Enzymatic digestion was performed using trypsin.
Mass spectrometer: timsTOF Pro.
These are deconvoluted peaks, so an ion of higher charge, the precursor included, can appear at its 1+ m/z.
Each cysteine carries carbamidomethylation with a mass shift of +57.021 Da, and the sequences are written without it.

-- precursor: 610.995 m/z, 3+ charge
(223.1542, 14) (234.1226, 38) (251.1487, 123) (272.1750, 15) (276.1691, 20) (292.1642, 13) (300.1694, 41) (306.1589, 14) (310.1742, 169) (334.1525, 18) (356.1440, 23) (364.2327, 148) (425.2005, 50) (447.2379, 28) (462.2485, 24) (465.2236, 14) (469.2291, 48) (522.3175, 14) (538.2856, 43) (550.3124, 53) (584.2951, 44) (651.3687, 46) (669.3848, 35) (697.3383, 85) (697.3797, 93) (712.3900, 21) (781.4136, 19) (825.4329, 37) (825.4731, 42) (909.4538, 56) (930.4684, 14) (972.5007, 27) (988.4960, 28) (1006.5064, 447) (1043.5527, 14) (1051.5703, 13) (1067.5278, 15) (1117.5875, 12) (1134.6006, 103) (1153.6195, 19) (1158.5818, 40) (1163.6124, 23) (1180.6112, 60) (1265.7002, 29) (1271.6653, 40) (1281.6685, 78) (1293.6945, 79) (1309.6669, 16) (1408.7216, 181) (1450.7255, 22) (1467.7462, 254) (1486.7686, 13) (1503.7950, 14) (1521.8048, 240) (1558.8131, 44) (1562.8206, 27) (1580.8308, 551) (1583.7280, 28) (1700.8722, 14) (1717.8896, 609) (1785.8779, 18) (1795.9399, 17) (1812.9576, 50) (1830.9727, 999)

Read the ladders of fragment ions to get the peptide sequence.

The precursor at m/z 610.995 with charge 3+ has a neutral mass of 1829.963 Da.

Start at 19.018 (water plus a proton) and follow the y series from the C-terminus:
y2 310.1742: +291.1564 = possibly K + Y (order not shown)
y3 425.2005: +115.0263 = D
y4 538.2856: +113.0851 = L/I
y5 651.3687: +113.0831 = L/I
y7 909.4538: +258.0851 = tentatively E + E
y8 1006.5064: +97.0526 = P
y9 1134.6006: +128.0942 = K
y10 1281.6685: +147.0679 = F
y11 1467.7462: +186.0777 = W
y12 1580.8308: +113.0846 = L/I
y13 1717.8896: +137.0588 = H
Gap between the last y ion and the whole peptide (MH+): 113.08 = L/I

The b series is read from the N-terminus and starts from a proton (1.007):
b2 251.1487: +250.1414 = possibly H + L/I (order not shown)
b3 364.2327: +113.0840 = L/I
b4 550.3124: +186.0797 = W
b5 697.3797: +147.0673 = F
b6 825.4731: +128.0934 = K
b8 1051.5703: +226.0972 = possibly E + P (order not shown)
b9 1180.6112: +129.0409 = E
b10 1293.6945: +113.0833 = L/I
b12 1521.8048: +228.1103 = possibly D + L/I, or E + V, or M + P (order not shown)
Gap from the last b ion to MH+ - H2O: 291.16 = possibly K + Y (order not shown)

Given the precursor mass, the b ion at 1051.5703 and the y ion at 909.4538 break bonds that are 129.05 apart: E

These singly charged ions give only part of the sequence: LHLWFKPEELLD[291.1564 Da]. Read L as L or I.

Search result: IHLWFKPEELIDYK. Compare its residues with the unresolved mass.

291.1564 = YK (calculated 291.158)
The whole peptide comes to 1829.972 Da, against 1829.963 measured.

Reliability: 0.99
Peak annotations: [(223.15, "a2"), (251.15, "b2"), (272.18, "int. LW-CO"), (276.17, "int. FK"), (292.16, "y2-H2O"), (300.17, "int. LW"), (306.16, "int. WF-CO"), (310.17, "y2"), (334.15, "int. WF"), (356.14, "int. PEE"), (364.23, "b3"), (425.20, "y3"), (447.24, "int. LWF"), (462.25, "int. WFK"), (469.23, "int. PEEL"), (522.32, "a4"), (538.29, "y4"), (550.31, "b4"), (584.30, "int. HLWF"), (651.37, "y5"), (669.38, "a5"), (697.34, "int. PEELID"), (697.38, "b5"), (825.47, "b6"), (909.45, "y7"), (988.50, "y8-H2O"), (1006.51, "y8"), (1051.57, "b8"), (1134.60, "y9"), (1180.61, "b9"), (1265.70, "a10"), (1281.67, "y10"), (1293.69, "b10"), (1450.73, "y11-NH3"), (1467.75, "y11"), (1503.80, "b12-H2O"), (1521.80, "b12"), (1562.82, "y12-H2O"), (1580.83, "y12"), (1700.87, "y13-NH3"), (1717.89, "y13"), (1830.97, "prec")]